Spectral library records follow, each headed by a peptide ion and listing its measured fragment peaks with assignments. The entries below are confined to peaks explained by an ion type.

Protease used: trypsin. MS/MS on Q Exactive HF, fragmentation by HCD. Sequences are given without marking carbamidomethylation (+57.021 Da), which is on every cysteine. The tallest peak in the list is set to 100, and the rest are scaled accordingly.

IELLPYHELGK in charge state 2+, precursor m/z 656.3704
102.056 3 immonium E
110.072 11 immonium H
129.103 4 y1-H2O
130.087 2 y1-NH3
136.076 3 immonium Y
147.113 3 y1
199.181 7 internal LL-CO
204.135 4 y2
215.139 34 a2
227.176 4 internal LL
243.134 100 b2
267.109 6 internal HE
317.220 4 y3
356.218 34 b3
362.183 3 internal HEL-H2O
380.196 2 internal HEL
398.183 8 internal PYH
422.223 11 y7 2+
446.263 5 y4
478.767 2 y8 2+
527.224 16 internal PYHE
583.322 15 y5
640.310 17 internal PYHEL
697.332 6 internal PYHELG
746.385 5 y6
825.429 4 y7-H2O
843.438 49 y7
956.523 8 y8
1069.607 6 y9
Probability: 99%

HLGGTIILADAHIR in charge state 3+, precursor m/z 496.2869
110.072 92 immonium H
157.133 49 internal LA-CO
175.119 62 y1
185.128 38 internal LA
223.155 31 a2
251.150 60 b2
425.261 16 y3
448.230 30 b5-H2O
466.240 81 b5
551.326 21 a6
561.314 40 b6-H2O
579.324 100 b6
611.325 55 y5
682.363 96 y6
692.409 49 b7
795.446 72 y7
908.532 15 y8
Probability: 99%

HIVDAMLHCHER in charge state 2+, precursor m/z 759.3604
110.071 100 immonium H
175.119 13 y1
223.155 61 a2
251.150 27 b2
332.208 12 b3-H2O
601.248 6 y4
738.308 8 y5
851.393 6 y6
1053.467 11 y8
1168.498 10 y9
1267.565 25 y10
Probability: 99%

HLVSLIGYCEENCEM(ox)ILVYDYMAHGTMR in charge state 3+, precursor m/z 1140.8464
110.072 56 immonium H
175.119 16 y1
223.155 64 a2
244.093 25 internal EN
251.150 100 b2
350.219 34 b3
373.135 25 internal EEN
437.250 15 b4
464.228 38 y4
532.325 24 b5-H2O
550.335 32 b5
601.288 28 y5
663.419 53 b6
672.323 31 y6
803.365 17 y7
883.507 23 b8
966.429 31 y8
1081.459 23 y9
1244.520 50 y10
1343.589 28 y11
1456.673 17 y12
Probability: 99%